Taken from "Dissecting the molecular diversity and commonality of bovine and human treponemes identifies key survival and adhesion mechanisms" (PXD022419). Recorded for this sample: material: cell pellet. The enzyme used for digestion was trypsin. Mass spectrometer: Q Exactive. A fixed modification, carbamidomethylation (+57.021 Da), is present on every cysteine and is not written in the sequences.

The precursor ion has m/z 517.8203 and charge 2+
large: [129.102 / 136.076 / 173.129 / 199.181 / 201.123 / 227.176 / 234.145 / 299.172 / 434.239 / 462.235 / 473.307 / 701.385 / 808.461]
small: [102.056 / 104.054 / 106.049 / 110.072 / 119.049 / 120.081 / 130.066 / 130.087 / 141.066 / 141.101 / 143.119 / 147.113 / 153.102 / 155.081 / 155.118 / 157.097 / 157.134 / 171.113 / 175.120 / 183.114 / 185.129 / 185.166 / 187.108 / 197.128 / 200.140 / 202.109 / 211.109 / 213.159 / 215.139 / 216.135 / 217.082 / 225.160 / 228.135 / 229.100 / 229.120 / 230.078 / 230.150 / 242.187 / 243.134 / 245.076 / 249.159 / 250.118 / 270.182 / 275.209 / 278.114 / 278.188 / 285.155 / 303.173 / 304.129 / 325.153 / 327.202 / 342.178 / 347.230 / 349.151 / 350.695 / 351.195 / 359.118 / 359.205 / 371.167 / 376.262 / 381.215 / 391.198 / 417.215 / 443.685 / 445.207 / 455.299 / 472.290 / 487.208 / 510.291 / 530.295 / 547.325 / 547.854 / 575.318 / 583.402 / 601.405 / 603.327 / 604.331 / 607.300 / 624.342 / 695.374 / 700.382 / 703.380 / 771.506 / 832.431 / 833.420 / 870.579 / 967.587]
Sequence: LILANYISK
Certainty: 0.99
Alternative assignments: none
Formula: C49H83N11O13; Bonds covered: 7 of 8; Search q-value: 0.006; Protein match: Uncharacterized protein (HMPREF9195_01048, A0AA87TFA0)
Peak identities: 129.102 (y1-H2O+), 130.087 (y1-NH3+), 136.076 (immonium Y), 147.113 (y1+), 199.181 (a2+), 216.135 (y2-H2O+), 227.176 (b2+), 234.145 (y2+), 299.172 (int. LAN), 347.230 (y3+), 349.151 (int. ANY), 391.198 (int. NYI), 462.235 (int. LANY), 510.291 (y4+), 624.342 (y5+), 695.374 (y6+), 808.461 (y7+)